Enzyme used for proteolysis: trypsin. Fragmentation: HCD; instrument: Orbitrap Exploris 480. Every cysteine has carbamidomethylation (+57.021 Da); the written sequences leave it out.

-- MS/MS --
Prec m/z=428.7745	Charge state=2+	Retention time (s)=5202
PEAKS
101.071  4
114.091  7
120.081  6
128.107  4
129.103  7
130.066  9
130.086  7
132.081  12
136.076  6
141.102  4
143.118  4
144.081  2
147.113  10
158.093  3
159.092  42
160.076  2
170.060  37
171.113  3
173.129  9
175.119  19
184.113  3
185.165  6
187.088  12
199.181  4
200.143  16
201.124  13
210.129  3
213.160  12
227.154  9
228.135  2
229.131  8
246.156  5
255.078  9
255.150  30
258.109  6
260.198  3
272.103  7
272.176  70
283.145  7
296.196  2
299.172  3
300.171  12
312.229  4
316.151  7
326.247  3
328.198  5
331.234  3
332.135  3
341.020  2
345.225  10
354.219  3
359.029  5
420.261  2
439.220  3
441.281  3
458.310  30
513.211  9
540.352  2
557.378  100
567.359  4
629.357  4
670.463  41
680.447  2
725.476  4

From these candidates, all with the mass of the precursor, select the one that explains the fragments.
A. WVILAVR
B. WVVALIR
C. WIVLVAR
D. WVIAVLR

Choice C, WIVLVAR.

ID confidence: 99%
Fragment matches:
  557.378 y5
  272.176 a2
  159.092 immonium W
  670.463 y6
  458.310 y4
  175.119 y1
  300.171 b2
  213.160 internal-IV
  345.225 y3
  229.131 y2-17
  185.165 internal-IV-28
  328.198 y3-17
  246.156 y2
  312.229 internal-VLV
  143.118 internal-VA-28
  158.093 y1-17
  171.113 internal-VA
  326.247 internal-IVL
  441.281 y4-17
  540.352 y5-17
  420.261 p-17^2+